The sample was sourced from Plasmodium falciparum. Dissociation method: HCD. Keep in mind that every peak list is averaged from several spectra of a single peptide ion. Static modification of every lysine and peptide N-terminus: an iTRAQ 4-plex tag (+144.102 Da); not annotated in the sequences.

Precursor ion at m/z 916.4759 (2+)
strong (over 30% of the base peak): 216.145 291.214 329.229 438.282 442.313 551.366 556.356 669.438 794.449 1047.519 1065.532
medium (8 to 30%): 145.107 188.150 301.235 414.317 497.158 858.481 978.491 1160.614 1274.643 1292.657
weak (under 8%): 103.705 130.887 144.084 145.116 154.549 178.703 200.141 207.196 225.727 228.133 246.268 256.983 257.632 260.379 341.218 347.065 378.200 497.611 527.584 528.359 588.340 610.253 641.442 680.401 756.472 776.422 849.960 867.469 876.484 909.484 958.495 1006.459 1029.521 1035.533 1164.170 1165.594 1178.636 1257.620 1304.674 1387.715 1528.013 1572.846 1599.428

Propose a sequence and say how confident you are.
ALLNISS(+79.97)DNELFK
How sure: very strong, 98%

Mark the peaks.
y1 = 291.214, y2 = 438.282, y3 = 551.366, y4 = 680.401, y5 = 794.449, y6 = 909.484, b1 = 216.145, b2 = 329.229, b3 = 442.313, b4 = 556.356, b5 = 669.438, b6 = 756.472, y7-H3PO4 = 978.491, y8-H3PO4 = 1065.532, y10-H3PO4 = 1292.657, a1 = 188.150, a2 = 301.235, a3 = 414.317, a4 = 528.359, a5 = 641.442, int LN-CO = 200.141, int LN = 228.133, int LLN = 341.218, cleaved tag = 145.107